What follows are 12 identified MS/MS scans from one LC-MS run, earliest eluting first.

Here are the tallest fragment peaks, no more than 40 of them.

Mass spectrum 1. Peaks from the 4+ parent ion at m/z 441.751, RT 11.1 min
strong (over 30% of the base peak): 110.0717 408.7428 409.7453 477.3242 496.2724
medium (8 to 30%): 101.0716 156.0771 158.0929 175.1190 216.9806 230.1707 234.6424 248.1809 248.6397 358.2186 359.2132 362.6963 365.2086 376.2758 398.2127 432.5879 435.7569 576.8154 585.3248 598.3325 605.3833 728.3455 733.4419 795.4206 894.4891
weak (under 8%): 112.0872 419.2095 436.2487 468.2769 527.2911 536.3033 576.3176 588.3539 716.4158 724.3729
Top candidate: [+229.1629]-EHVEAVHQQTK[+229.1629]
Confidence: 99%
Chemical formula: C71[13C]8H128N20[15N]2O23
Theoretical neutral mass: 1762.9732 Da
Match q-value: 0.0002
Protein match: XIAP associated factor 1 (Xaf1, A0A8I5ZLW0)
Assignments: imm Q 101.0716; imm H 110.0717; intact tag 230.1707; b2 2+ 248.6397; y4-H2O 2+ 358.2186; b1 359.2132; b4 2+ 362.6963; y1 376.2758; b5 2+ 398.2127; y5 2+ 435.7569; a2 468.2769; y2 477.3242; b2 496.2724; y8-H2O 2+ 576.3176; y8-NH3 2+ 576.8154; y8 2+ 585.3248; y3-NH3 588.3539; y3 605.3833; y4-NH3 716.4158; y4 733.4419; b5 795.4206; b6 894.4891

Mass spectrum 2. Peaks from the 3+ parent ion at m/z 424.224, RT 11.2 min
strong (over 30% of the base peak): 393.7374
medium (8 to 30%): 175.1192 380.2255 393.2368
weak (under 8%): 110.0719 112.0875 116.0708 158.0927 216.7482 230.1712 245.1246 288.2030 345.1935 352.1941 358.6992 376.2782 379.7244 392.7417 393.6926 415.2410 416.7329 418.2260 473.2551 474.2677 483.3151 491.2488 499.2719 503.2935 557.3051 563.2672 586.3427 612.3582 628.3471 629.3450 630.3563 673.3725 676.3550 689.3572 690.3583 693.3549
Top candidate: [+229.1629]-NM[+15.9949]ADAM[+15.9949]K[+229.1629]
Confidence: 90%
Chemical formula: C46[13C]8H93N11[15N]2O17S2
Theoretical neutral mass: 1269.6463 Da
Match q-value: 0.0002
Protein match: ATP-citrate synthase (Acly, P16638)
Assignments: intact tag 230.1712; y1 376.2782; p-H2O 3+ 418.2260; b2 491.2488

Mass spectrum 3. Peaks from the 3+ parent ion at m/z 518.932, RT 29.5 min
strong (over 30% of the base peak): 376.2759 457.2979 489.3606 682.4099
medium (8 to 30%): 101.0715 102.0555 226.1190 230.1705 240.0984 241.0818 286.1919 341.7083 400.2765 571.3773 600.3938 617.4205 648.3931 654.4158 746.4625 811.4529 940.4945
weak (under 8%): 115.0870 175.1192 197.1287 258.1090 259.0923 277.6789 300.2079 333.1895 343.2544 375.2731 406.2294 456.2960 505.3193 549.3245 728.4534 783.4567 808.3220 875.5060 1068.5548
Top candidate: [+229.1629]-YGVVVC[+57.0215]EADTGR
Confidence: 90%
Chemical formula: C63[13C]4H108N17[15N]O22S
Theoretical neutral mass: 1553.7711 Da
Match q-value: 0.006
Protein match: Mannose-1-phosphate guanylyltransferase catalytic subunit beta (Gmppb, A6I329)
Assignments: imm E 102.0555; y1 175.1192; intact tag 230.1705; y3 333.1895; b3 549.3245; b4 648.3931; y7 808.3220
Likely co-fragmented peptide: [+229.1629]-LGGPQEEQIK[+229.1629] (3+, m/z 519.64): y1 376.2759; b2 400.2765; b3 457.2979; y2 489.3606; y3 617.4205; b5 682.4099; y4 746.4625; b6 811.4529; y5 875.5060; b7 940.4945; b8 1068.5548

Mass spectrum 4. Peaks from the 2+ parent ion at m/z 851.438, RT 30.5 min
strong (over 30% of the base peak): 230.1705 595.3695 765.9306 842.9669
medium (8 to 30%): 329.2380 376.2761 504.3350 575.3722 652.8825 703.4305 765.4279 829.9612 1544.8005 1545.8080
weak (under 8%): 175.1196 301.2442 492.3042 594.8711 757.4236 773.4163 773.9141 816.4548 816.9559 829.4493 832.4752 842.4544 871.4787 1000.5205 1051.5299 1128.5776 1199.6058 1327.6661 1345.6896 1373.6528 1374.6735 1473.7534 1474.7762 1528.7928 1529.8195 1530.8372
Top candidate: [+229.1629]-VYTSNQEFETVR
Confidence: 90%
Chemical formula: C72[13C]4H117N18[15N]O25
Theoretical neutral mass: 1700.8573 Da
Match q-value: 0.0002
Protein match: Ubiquitin carboxyl-terminal hydrolase 47 (Usp47, A0A8I6A571)
Assignments: y1 175.1196; intact tag 230.1705; a1 301.2442; b1 329.2380; b2 492.3042; b7 1051.5299

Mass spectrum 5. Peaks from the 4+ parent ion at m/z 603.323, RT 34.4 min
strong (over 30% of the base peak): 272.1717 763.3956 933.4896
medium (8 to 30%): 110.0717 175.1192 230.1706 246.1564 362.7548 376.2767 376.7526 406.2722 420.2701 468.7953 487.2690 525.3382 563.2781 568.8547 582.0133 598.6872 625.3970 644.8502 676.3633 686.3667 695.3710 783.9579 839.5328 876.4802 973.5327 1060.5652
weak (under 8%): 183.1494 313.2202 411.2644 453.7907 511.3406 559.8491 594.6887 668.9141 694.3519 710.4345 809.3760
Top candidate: [+229.1629]-K[+229.1629]SQNEQDTVLDGDFTVR
Confidence: 90%
Chemical formula: C97[13C]8H170N26[15N]2O36
Theoretical neutral mass: 2409.2542 Da
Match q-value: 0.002
Protein match: Inter alpha-trypsin inhibitor, heavy chain 4 (Itih4, F7EYF5)
Assignments: y1 175.1192; intact tag 230.1706; b7 2+ 644.8502; b8-H2O 2+ 686.3667; y6 694.3519; b8 2+ 695.3710; y7 809.3760

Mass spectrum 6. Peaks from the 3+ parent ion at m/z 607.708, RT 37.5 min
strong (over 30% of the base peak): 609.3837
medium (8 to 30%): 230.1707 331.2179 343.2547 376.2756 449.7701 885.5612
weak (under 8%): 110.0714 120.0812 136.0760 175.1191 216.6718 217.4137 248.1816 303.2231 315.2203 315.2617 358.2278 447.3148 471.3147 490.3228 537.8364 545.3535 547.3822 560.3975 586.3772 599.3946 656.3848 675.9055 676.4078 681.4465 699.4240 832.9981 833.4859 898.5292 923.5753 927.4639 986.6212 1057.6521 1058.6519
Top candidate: [+229.1629]-QLPILEPGDK[+229.1629]PR
Confidence: 99%
Chemical formula: C77[13C]8H143N19[15N]2O22
Theoretical neutral mass: 1820.0926 Da
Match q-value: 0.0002
Protein match: Rab9 effector protein with kelch motifs (Rabepk, Q4V8F4)
Assignments: y1 175.1191; intact tag 230.1707; y3 2+ 315.2203; b1 358.2278; y6 2+ 449.7701; b2 471.3147; y10 2+ 675.9055; y10 2+ M+1 676.4078; b4 681.4465; y6 898.5292; b6 923.5753

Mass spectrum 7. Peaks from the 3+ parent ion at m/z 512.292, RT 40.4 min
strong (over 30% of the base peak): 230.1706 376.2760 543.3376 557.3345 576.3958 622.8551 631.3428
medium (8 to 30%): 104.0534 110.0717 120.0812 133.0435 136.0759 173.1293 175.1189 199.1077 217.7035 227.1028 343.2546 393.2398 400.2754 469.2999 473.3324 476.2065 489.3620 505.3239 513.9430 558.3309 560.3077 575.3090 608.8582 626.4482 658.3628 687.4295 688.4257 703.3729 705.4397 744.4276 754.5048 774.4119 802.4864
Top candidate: [+229.1629]-DAIEVC[+57.0215]LEK[+229.1629]
Confidence: 95%
Chemical formula: C61[13C]8H117N13[15N]2O21S
Theoretical neutral mass: 1533.8478 Da
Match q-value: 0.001
Assignments: imm C(cam) 133.0435; intact tag 230.1706; y1 376.2760; y2 505.3239; y7 2+ 560.3077; b4 658.3628

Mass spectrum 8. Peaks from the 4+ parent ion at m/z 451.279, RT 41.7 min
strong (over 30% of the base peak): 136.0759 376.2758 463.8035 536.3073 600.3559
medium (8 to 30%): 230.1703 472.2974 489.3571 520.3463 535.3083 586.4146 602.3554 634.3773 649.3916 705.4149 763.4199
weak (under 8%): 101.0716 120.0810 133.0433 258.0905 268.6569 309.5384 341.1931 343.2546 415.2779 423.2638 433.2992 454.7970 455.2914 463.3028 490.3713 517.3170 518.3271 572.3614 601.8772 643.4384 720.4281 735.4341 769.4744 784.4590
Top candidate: [+229.1629]-LEQYLPSRPLK[+229.1629]
Confidence: 99%
Chemical formula: C78[13C]8H142N18[15N]2O21
Theoretical neutral mass: 1801.0867 Da
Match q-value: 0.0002
Protein match: Choline/ethanolamine kinase (Chkb, O54783)
Assignments: imm Q 101.0716; imm Y 136.0759; intact tag 230.1703; y6 3+ 309.5384; internal PSR 341.1931; b1 343.2546; y1 376.2758; y5 2+ 415.2779; y6-H2O 2+ 454.7970; y6-NH3 2+ 455.2914; y6 2+ 463.8035; b2 472.2974; y2 489.3571; y7 2+ 520.3463; a3 572.3614; y3 586.4146; b3 600.3559; y8 2+ 601.8772; b4 763.4199
Likely co-fragmented peptide: [+229.1629]-FSAVALC[+57.0215]K[+229.1629] (3+, m/z 451.94): b3 535.3083; y2 536.3073; b4 634.3773; y3 649.3916; b5 705.4149; y4 720.4281

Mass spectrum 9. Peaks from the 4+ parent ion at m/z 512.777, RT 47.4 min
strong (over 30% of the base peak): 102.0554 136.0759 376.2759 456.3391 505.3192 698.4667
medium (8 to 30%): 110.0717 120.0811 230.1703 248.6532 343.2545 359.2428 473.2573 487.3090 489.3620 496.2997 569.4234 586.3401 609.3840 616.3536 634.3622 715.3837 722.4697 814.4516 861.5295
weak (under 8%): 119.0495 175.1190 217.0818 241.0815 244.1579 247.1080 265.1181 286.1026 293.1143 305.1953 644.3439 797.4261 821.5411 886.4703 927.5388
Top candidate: [+229.1629]-LLLEYTDSSYEEK[+229.1629]
Confidence: 99%
Chemical formula: C87[13C]8H148N16[15N]2O31
Theoretical neutral mass: 2047.0767 Da
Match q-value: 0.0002
Assignments: imm E 102.0554; imm Y 136.0759; internal TD 217.0818; intact tag 230.1703; y2-H2O 2+ 244.1579; internal YT-H2O 247.1080; internal YT 265.1181; internal EY 293.1143; b1 343.2545; y1 376.2759; b2 456.3391; y2-H2O 487.3090; y2 505.3192; b3 569.4234; y3-H2O 616.3536; y3 634.3622; b4 698.4667; y4 797.4261; b5 861.5295

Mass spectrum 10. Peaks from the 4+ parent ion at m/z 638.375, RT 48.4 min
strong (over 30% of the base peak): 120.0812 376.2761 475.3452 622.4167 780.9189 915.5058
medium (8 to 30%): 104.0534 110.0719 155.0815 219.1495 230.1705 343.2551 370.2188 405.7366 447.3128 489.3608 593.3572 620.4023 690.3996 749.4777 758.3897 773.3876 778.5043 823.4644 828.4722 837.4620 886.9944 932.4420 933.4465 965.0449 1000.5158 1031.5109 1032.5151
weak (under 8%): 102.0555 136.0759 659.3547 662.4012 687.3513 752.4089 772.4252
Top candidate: [+229.1629]-LPIC[+57.0215]DK[+229.1629]C[+57.0215]GTGIVGVFVK[+229.1629]
Confidence: 99%
Chemical formula: C107[13C]12H199N24[15N]3O29S2
Theoretical neutral mass: 2549.4682 Da
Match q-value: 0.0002
Protein match: PDZ and LIM domain protein 1 (Pdlim1, P52944)
Assignments: imm F 120.0812; intact tag 230.1705; b1 343.2551; y1 376.2761; y2 475.3452; b6 2+ 593.3572; y3 622.4167; b9 2+ 752.4089; y5 778.5043; b10 2+ 780.9189; b11 2+ 837.4620; b12 2+ 886.9944; b13 2+ 915.5058; b14 2+ 965.0449

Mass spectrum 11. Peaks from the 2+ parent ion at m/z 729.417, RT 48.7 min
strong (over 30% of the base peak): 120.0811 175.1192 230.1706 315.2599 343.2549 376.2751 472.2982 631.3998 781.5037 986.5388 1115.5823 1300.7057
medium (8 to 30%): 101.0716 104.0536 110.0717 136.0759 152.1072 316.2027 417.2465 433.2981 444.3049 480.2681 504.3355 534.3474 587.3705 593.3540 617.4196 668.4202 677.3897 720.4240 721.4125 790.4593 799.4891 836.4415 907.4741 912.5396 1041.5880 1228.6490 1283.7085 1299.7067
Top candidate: [+229.1629]-LEPVIMELER
Confidence: 99%
Chemical formula: C62[13C]4H113N14[15N]O19S
Theoretical neutral mass: 1456.8162 Da
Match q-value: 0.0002
Assignments: imm M 104.0536; y1 175.1192; intact tag 230.1706; a1 315.2599; b1 343.2549; y3 417.2465; a2 444.3049; b2 472.2982; b4 668.4202; b5 781.5037; b6 912.5396; y8 986.5388; b7 1041.5880; y9 1115.5823; b9 1283.7085

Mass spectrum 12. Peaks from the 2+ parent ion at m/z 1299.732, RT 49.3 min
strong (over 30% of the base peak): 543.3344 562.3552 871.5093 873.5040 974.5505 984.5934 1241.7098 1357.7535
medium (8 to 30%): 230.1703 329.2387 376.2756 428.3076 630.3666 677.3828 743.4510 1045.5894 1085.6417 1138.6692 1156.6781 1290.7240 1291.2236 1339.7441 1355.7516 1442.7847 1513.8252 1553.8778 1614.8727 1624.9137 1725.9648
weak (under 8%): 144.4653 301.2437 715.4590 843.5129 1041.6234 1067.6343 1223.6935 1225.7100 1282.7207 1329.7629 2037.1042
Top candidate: [+229.1629]-VVDSLQLTASNPVATPVDWK[+229.1629]
Confidence: 99%
Chemical formula: C112[13C]8H194N26[15N]2O35
Theoretical neutral mass: 2597.4470 Da
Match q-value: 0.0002
Protein match: Peroxiredoxin-6 (Prdx6, O35244)
Assignments: intact tag 230.1703; a1 301.2437; b1 329.2387; y1 376.2756; b2 428.3076; b3 543.3344; y2 562.3552; b4 630.3666; y3 677.3828; a5 715.4590; b5 743.4510; a6 843.5129; b6 871.5093; y5 873.5040; y6 974.5505; b7 984.5934; y7 1045.5894; b8-H2O 1067.6343; b8 1085.6417; b9-H2O 1138.6692; b9 1156.6781; y9-H2O 1223.6935; b10-H2O 1225.7100; y9 1241.7098; p-H2O 2+ 1290.7240; p-NH3 2+ 1291.2236; a11 1329.7629; b11-H2O 1339.7441; y10 1355.7516; b11 1357.7535; y11 1442.7847; y12 1513.8252; b13 1553.8778; y13 1614.8727; b14 1624.9137; b15 1725.9648; b18 2037.1042

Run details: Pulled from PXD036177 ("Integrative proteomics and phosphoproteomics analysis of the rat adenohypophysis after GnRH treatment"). Taxon: Rattus norvegicus. Sample details: material: adenohypophysis; multiplexed conditions: negative control and GnRH (gonadorelin) treated. The digestion used trypsin. MS2 spectra: HCD, acquired on Q Exactive HF.